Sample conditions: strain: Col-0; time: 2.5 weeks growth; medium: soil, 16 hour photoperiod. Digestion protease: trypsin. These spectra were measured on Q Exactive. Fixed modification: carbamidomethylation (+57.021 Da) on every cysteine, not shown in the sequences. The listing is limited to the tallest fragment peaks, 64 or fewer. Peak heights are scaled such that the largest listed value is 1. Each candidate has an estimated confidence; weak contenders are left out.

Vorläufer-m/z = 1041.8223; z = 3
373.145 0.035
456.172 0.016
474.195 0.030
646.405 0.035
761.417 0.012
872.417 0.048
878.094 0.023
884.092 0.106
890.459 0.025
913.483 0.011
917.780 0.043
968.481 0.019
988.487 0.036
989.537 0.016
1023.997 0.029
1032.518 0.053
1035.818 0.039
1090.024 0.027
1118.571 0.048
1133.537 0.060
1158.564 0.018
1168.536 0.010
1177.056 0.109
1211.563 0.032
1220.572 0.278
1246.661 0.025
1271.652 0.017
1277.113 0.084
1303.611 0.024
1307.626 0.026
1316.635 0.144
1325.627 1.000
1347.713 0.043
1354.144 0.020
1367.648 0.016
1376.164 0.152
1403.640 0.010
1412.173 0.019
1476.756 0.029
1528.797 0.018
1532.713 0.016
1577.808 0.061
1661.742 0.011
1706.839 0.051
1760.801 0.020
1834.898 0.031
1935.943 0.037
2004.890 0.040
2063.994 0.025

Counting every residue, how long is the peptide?
Number of residues: 28.

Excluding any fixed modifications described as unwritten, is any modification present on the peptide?
No, there is none to report.

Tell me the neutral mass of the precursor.
By the relation M = (m/z − 1.00728) × 3, M is 3122.445 Da.

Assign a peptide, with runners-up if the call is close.
DDAATPLSSSDQTQETETKEVEDTIEKR [high]

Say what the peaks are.
b5-H2O at 456.17 | y6 at 761.42 | y7 at 890.46 | y16++ at 968.48 | y17-NH3++ at 1024.00 | y17++ at 1032.52 | p-H2O+++ at 1035.82 | y18++ at 1090.02 | y9 at 1118.57 | y19++ at 1133.54 | y20-NH3++ at 1168.54 | y20++ at 1177.06 | y21-H2O++ at 1211.56 | y21++ at 1220.57 | y10 at 1246.66 | y22++ at 1277.11 | y23-H2O++ at 1316.64 | y11 at 1347.71 | y24-NH3++ at 1367.65 | y24++ at 1376.16 | y12 at 1476.76 | y13 at 1577.81 | y14 at 1706.84 | y15 at 1834.90 | y16 at 1935.94 | y17 at 2063.99

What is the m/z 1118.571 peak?
Identity of m/z 1118.571: y9 - the last 9 residues (EVEDTIEKR), charge 1+.

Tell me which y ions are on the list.
y6, y7, y9, y10, y11, y12, y13, y14, y15, y16, y17, y18, y19, y20, y21, y22 and y24.